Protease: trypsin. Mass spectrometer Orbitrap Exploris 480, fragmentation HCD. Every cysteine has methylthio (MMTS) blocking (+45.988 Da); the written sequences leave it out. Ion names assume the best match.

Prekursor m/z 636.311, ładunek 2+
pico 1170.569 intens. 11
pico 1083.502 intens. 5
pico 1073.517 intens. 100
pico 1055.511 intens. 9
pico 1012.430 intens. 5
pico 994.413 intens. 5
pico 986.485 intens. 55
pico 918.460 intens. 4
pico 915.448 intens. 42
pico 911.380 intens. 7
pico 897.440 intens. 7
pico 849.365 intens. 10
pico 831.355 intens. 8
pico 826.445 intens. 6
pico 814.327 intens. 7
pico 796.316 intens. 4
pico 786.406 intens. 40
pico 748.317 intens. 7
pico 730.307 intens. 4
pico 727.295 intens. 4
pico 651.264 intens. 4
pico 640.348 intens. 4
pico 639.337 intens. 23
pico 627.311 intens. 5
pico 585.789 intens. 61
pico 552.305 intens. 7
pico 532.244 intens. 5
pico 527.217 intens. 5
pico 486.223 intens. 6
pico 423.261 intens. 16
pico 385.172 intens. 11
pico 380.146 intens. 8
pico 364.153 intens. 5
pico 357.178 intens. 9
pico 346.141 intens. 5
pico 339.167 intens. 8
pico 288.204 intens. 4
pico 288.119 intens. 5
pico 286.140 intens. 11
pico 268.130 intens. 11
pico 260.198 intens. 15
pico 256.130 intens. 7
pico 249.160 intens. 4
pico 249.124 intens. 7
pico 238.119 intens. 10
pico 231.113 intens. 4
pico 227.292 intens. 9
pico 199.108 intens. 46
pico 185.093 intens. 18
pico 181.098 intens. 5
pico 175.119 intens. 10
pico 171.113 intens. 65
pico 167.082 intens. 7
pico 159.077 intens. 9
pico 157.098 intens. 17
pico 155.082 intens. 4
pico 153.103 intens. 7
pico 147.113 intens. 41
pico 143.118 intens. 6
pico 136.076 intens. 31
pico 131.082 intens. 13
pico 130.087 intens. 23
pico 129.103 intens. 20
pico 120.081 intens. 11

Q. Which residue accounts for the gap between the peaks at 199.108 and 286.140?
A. The two peaks differ by 87.032; this matches serine (S), residue mass 87.032.

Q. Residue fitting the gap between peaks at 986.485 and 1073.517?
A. Gap: 87.032 | Match: serine (S) | Residue mass: 87.032

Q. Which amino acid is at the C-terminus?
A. Lysine, K.

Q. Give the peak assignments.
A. y1 (147.113) | y2 (260.198) | y3 (423.261) | y4 (552.305) | y5 (639.337) | y6 (786.406) | y7 (915.448) | y8 (986.485) | y9 (1073.517) | y10 (1170.569) | y10++ (585.789) | b2 (199.108) | b3 (286.140) | b4 (357.178) | b5 (486.223) | b8 (849.365) | b9 (1012.430) | y1-H2O (129.103) | y1-NH3 (130.087) | y7-H2O (897.440) | y9-H2O (1055.511) | b2-H2O (181.098) | b3-H2O (268.130) | b4-H2O (339.167) | b8-H2O (831.355) | b9-H2O (994.413) | a2 (171.113) | parent-H2O++ (627.311) | internal SA-CO (131.082) | internal PS-CO (157.098) | internal SA (159.077) | internal PS-H2O (167.082) | internal PS (185.093) | internal PSA-H2O (238.119) | internal PSA (256.130) | internal SAE (288.119) | internal EFS-H2O (346.141) | internal EFS (364.153) | internal SEY (380.146) | internal PSAE (385.172) | internal FSEY (527.217) | internal PSAEF (532.244) | imm F (120.081) | imm Y (136.076)

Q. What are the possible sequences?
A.
1. TPSAEFSEYIK, 99%

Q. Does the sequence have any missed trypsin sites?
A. Missed cleavages: none.

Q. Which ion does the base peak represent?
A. The peak at m/z 1073.517 is the ion y9, which here means the last 9 residues (SAEFSEYIK), charge 1+.